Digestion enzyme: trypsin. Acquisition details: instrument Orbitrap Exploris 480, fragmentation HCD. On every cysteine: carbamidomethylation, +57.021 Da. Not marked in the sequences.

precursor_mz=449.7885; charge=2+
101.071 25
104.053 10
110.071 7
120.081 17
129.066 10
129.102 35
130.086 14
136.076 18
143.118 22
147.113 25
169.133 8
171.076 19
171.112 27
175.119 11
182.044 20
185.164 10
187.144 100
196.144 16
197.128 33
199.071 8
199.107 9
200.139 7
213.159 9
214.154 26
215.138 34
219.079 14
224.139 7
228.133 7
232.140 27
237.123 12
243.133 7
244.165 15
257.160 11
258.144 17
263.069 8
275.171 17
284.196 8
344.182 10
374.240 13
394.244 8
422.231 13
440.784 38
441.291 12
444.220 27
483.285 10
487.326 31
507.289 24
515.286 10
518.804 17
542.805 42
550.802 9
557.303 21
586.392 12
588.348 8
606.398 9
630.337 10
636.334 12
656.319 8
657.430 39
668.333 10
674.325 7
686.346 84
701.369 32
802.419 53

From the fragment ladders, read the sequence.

The precursor's neutral mass is 897.562 Da, given m/z 449.7885 and charge 2+.

y series, reading in from the C-terminus, initial value water plus a proton (19.018):
y1 147.113: +128.095 = K
y2 275.171: +128.058 = Q
y3 374.240: +99.069 = V
y4 487.326: +113.086 = L/I
y5 586.392: +99.066 = V
y6 657.430: +71.038 = A
End of the y ladder to MH+: 241.14 = tentatively L/I + Q, order unknown

From these steps alone: <gap 241.14>AVLVQK. L = Leu or Ile.

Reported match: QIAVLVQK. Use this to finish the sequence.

The gap of 241.14 is QI, calculated 241.143.
Calculated mass 897.565 Da; observed 897.562 Da.

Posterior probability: 99%
Interpreted peaks:
101.071 → a1
129.102 → y1-H2O
130.086 → y1-NH3
147.113 → y1
214.154 → a2
224.139 → b2-H2O
244.165 → y4^2+
257.160 → y2-H2O
258.144 → y2-NH3
275.171 → y2
284.196 → internal-IAV
374.240 → y3
394.244 → b4-H2O
440.784 → precursor-H2O^2+
487.326 → y4
586.392 → y5
606.398 → b6-H2O
657.430 → y6
Further peaks fit a co-eluting peptide: TIELPDGR, charge 2, m/z 450.74; its peaks: y1 175.119, b2 215.138, y2 232.140, b3 344.182, y4 444.220, y5 557.303, y6 686.346